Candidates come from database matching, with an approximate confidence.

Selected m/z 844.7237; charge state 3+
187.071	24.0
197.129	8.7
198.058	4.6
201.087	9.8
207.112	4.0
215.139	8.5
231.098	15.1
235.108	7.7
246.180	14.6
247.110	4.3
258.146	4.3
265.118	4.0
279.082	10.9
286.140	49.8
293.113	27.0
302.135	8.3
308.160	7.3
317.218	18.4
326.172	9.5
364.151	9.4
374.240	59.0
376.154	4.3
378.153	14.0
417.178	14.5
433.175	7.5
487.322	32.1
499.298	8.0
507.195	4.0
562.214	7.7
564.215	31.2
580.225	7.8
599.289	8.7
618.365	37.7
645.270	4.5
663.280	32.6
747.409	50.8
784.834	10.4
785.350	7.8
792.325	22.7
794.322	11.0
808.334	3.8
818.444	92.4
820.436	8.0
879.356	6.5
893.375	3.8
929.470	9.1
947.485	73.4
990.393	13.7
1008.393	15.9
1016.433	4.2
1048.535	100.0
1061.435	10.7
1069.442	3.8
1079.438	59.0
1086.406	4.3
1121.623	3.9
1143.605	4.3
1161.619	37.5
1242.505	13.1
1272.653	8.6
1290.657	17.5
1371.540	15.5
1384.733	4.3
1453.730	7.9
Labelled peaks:
m/z 1048.535: y10+
m/z 818.444: y8+
m/z 947.485: y9+
m/z 374.240: y4+
m/z 1079.438: b10+
m/z 747.409: y7+
m/z 286.140: b3+
m/z 618.365: y6+
m/z 1161.619: y11+
m/z 663.280: b6+
m/z 487.322: y5+
m/z 564.215: b5+
m/z 293.113: internal-YE
m/z 187.071: b2+
m/z 792.325: b7+
m/z 317.218: y3+
m/z 1290.657: y12+
m/z 1008.393: b9+
m/z 1371.540: b12+
m/z 231.098: internal-TE
m/z 246.180: y2+
m/z 417.178: b4+
m/z 378.153: internal-VMM(+15.99)
m/z 990.393: b9-H2O+
m/z 1242.505: b11+
m/z 279.082: internal-MM(+15.99)
m/z 1061.435: b10-H2O+
m/z 201.087: internal-EA
m/z 364.151: internal-EAY
m/z 929.470: y9-H2O+
m/z 197.129: internal-LT-H2O
m/z 599.289: b6-CH4SO+
m/z 1272.653: y12-H2O+
m/z 215.139: internal-LT
m/z 302.135: internal-TEA
m/z 1453.730: y13+
m/z 235.108: internal-AY
m/z 879.356: b8+
m/z 645.270: b6-H2O+
m/z 376.154: internal-M(+15.99)VE
m/z 247.110: internal-M(+15.99)V
m/z 258.146: a3+
m/z 1143.605: y11-H2O+
m/z 507.195: internal-MM(+15.99)VE
m/z 207.112: internal-AY-CO
m/z 265.118: internal-YE-CO
Likeliest peptide: DAVMM(+15.99)VESEAYELTEAEMLGAVK
Confidence: 0.60
Lower-ranked matches: DAVM(+15.99)MVESEAYELTEAEMLGAVK (prob. 0.35)
Taxon: Paracoccus denitrificans

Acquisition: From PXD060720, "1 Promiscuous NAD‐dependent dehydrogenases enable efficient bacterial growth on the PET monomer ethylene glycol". Sample organism: Paracoccus denitrificans SD1. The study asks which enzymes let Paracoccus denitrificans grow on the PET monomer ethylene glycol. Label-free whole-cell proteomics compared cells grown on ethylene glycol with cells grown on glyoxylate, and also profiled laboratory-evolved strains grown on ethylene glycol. Recorded for this sample: material: cells. Peptides were generated by digestion with trypsin. Acquired on Orbitrap Exploris 480 with HCD.